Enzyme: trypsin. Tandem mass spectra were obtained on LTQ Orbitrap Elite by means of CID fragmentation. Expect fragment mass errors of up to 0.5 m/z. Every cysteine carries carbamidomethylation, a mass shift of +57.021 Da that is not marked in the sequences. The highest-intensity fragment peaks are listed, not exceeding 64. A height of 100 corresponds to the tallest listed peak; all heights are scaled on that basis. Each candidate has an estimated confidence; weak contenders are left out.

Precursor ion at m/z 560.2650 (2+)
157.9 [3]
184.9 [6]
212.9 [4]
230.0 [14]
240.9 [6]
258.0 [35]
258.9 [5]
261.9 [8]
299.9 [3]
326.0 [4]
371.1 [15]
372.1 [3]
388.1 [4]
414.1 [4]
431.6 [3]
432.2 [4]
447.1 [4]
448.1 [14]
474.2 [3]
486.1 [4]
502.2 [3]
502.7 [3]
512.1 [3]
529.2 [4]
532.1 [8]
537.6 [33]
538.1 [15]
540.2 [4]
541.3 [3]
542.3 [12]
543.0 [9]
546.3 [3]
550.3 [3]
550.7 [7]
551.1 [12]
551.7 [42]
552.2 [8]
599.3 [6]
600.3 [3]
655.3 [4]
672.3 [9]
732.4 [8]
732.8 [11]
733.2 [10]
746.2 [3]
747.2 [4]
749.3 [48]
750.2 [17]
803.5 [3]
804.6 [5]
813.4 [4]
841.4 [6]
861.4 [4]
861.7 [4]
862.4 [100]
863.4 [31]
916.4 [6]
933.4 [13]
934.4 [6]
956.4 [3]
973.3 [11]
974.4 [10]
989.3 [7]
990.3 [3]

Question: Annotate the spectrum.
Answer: 261.9 is y2 +DK, 448.1 is y3 +W, 749.3 is y5 +WD, 862.4 is y6 +L, 431.6 is y6²⁺, 933.4 is y7 +A, 258.0 is b2 +WA, 371.1 is b3 +L, 672.3 is b5 +WD, 973.3 is b7 +WD, 546.3 is y4-NH3, 916.4 is y7-NH3, 230.0 is a2, 529.2 is a4, 551.7 is prec-H2O²⁺, 372.1 is b3 isotope, 750.2 is y5 isotope, 863.4 is y6 isotope, 934.4 is y7 isotope

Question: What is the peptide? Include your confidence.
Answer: WALWDWDK
Estimated probability: 0.99

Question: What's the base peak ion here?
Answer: m/z 862.4 is due to y6, that is, the last 6 residues (LWDWDK), charge 1+.

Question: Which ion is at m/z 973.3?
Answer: Ion b7 is the peak at m/z 973.3: the first 7 residues (WALWDWD), charge 1+.

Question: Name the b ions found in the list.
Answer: b2, b3, b5 and b7.